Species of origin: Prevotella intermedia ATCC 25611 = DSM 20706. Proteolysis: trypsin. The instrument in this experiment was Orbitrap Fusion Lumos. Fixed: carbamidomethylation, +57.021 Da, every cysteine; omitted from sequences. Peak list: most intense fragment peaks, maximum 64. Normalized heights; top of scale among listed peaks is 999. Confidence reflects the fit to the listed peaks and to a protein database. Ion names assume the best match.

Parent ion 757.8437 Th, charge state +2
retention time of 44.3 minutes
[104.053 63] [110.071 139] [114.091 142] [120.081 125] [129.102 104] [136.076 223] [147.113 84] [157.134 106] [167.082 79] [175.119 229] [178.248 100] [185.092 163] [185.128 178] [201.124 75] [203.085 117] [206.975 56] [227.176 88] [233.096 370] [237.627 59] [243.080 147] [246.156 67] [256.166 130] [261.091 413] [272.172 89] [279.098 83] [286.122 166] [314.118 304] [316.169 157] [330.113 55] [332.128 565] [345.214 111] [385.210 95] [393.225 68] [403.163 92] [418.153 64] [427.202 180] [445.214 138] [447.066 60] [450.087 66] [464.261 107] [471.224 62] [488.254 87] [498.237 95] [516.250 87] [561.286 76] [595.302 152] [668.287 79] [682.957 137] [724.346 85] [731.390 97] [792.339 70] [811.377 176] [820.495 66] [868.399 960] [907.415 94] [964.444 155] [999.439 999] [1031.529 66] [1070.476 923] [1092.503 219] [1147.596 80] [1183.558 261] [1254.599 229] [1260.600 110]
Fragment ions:
175.119  y1 +R
246.156  y2 +A
393.225  y3 +F
464.261  y4 +A
595.302  y5 +M
724.346  y6 +E
811.377  y7 +S
868.399  y8 +G
999.439  y9 +M
1070.476  y10 +A
1183.558  y11 +L
1254.599  y12 +A
261.091  b2 +EM
332.128  b3 +A
445.214  b4 +L
516.250  b5 +A
243.080  b2-H2O
314.118  b3-H2O
427.202  b4-H2O
498.237  b5-H2O
233.096  a2
488.254  a5
157.134  int. AL-CO
185.128  int. AL
203.085  int. MA
256.166  int. ALA
316.169  int. MAL
104.053  imm M
120.081  imm F
Peptide call: EMALAMGSEMAFAR [99%]
PTMs: none | Formula: C63H103N17O20S3 | Bonds covered: 12 of 13 | Observed mass: 1513.673 Da